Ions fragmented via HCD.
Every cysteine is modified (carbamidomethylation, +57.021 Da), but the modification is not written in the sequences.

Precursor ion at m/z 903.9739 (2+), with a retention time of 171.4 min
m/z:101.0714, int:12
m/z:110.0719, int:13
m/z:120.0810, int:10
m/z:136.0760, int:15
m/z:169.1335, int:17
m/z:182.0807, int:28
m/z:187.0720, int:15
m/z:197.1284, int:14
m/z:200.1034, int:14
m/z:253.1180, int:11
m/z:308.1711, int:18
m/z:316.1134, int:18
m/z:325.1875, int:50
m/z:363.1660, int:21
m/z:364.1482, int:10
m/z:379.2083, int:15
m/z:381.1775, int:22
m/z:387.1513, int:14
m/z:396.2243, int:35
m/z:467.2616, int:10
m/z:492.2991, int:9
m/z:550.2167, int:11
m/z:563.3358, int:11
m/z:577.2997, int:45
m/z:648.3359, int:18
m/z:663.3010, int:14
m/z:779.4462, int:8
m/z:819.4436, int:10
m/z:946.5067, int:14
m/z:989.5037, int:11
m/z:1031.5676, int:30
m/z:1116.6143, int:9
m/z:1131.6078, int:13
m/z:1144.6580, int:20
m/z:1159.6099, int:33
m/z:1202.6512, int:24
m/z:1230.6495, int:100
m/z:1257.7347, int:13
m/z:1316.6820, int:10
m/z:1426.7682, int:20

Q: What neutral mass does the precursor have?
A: 1805.933 Da, found by subtracting 1.00728 from the m/z and multiplying the difference by 2.

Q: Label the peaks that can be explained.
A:
* 182.0807 = y1
* 253.1180 = y2
* 381.1775 = y3
* 577.2997 = y5
* 648.3359 = y6
* 1031.5676 = y10
* 1144.6580 = y11
* 1257.7347 = y12
* 187.0720 = b2
* 316.1134 = b3
* 387.1513 = b4
* 550.2167 = b5
* 663.3010 = b6
* 989.5037 = b9
* 1159.6099 = b11
* 1230.6495 = b12
* 1426.7682 = b14
* 363.1660 = y3-H2O
* 364.1482 = y3-NH3
* 1202.6512 = a12
* 169.1335 = internal-PV-CO
* 197.1284 = internal-PV
* 200.1034 = internal-QA
* 325.1875 = internal-PVQ
* 396.2243 = internal-APVQ
* 101.0714 = imm. Q
* 136.0760 = imm. Y

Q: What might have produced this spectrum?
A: ADEAYLIGRGLAPVQAY
Confidence: secure

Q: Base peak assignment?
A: That's b12 at m/z 1230.6495, in other words the first 12 residues (ADEAYLIGRGLA), charge 1+.

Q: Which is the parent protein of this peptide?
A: Pyruvate carboxylase, mitochondrial (PC, P11498), residues 80 to 96.

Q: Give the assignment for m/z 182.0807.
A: Assignment for m/z 182.0807: y1, i.e. the last residue (Y), charge 1+.